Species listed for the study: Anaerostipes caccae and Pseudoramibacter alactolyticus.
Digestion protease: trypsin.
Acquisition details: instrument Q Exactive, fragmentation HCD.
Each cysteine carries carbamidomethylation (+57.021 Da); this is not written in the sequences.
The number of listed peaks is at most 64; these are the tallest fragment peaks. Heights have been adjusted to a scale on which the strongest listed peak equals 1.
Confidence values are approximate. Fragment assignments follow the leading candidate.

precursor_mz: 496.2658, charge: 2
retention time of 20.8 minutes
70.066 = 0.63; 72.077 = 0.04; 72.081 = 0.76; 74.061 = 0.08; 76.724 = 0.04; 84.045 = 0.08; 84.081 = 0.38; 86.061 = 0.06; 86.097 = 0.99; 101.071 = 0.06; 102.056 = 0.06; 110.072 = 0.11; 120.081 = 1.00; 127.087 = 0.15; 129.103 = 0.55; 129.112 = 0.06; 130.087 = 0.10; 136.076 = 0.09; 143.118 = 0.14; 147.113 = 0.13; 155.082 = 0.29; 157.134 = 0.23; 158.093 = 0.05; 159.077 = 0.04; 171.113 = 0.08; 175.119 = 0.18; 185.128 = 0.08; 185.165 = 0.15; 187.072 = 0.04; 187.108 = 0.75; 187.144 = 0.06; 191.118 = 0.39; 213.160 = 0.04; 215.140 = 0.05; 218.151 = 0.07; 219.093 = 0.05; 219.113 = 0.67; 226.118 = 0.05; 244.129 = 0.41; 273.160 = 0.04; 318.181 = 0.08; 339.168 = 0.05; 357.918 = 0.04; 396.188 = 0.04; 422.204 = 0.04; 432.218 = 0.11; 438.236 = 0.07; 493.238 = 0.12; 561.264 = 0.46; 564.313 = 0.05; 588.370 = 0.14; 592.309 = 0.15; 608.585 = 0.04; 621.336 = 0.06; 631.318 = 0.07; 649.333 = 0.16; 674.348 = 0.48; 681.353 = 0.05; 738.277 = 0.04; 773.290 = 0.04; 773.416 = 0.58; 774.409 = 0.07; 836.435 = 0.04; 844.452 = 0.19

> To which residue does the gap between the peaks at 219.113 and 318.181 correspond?
Spacing 99.068 -> valine (V), residue mass 99.068.

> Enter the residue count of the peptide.
8 residues long.

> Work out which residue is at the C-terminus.
That is arginine (R).

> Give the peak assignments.
175.119 [y1], 432.218 [y3], 561.264 [y4], 674.348 [y5], 773.416 [y6], 844.452 [y7], 219.113 [b2], 318.181 [b3], 158.093 [y1-NH3], 191.118 [a2], 143.118 [int AV-CO], 171.113 [int AV], 185.165 [int VI-CO], 213.160 [int VI], 72.081 [imm V], 84.045 [imm E-H2O], 86.097 [imm L/I], 101.071 [imm Q], 102.056 [imm E], 120.081 [imm F], 129.112 [imm R]

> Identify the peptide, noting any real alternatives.
FAVIEQER (near certain)

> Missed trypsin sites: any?
None present.

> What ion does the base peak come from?
For m/z 120.081, the assignment is imm F: the immonium ion of phenylalanine.

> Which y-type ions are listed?
y1, y3, y4, y5, y6 and y7.

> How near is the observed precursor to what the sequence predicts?
That is an error of +3.6 ppm, since the calculated m/z is 496.2640.